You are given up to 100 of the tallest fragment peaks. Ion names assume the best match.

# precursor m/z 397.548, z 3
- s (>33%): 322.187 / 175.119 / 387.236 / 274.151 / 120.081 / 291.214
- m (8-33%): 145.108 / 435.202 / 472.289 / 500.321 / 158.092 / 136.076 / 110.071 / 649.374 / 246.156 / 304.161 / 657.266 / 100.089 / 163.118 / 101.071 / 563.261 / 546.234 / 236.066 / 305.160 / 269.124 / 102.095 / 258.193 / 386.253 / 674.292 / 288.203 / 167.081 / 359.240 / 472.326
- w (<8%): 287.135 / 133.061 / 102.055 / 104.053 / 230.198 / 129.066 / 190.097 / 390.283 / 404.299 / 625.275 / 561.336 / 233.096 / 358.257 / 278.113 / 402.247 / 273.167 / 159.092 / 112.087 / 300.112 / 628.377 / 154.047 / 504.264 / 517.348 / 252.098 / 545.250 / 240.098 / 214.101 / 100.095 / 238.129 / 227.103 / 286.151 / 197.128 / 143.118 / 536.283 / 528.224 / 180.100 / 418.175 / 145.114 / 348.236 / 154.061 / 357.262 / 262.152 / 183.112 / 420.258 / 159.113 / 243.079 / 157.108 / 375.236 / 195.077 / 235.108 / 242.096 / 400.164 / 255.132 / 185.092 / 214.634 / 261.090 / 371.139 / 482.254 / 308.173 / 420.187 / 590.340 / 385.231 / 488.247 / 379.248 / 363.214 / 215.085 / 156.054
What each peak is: 175.119 y1, 304.161 y2, 435.202 y3, 563.261 y4, 274.151 b1, 387.236 b2, 500.321 b3, 628.377 b4, 157.108 y1-H2O, 158.092 y1-NH3, 286.151 y2-H2O, 287.135 y2-NH3, 418.175 y3-NH3, 545.250 y4-H2O, 546.234 y4-NH3, 674.292 y5-NH3, 246.156 a1, 359.240 a2, 472.326 a3, 101.071 imm Q, 102.055 imm E, 104.053 imm M, 112.087 imm R-NH3, 145.108 whole tag
Peptide matches:
1. [+144.1021]-ELLQQMER [near certain]
Molecular formula: C47[13C]3H87N14[15N]O16S
Monoisotopic mass: 1189.6247 Da
Intensity explained: 41%
Bonds covered: 7 of 7
Taxon: Mus musculus
Residues whose order the peaks leave open: none

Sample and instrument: The sample analysed here came from Mus musculus. enzyme=trypsin. The data come from Q Exactive.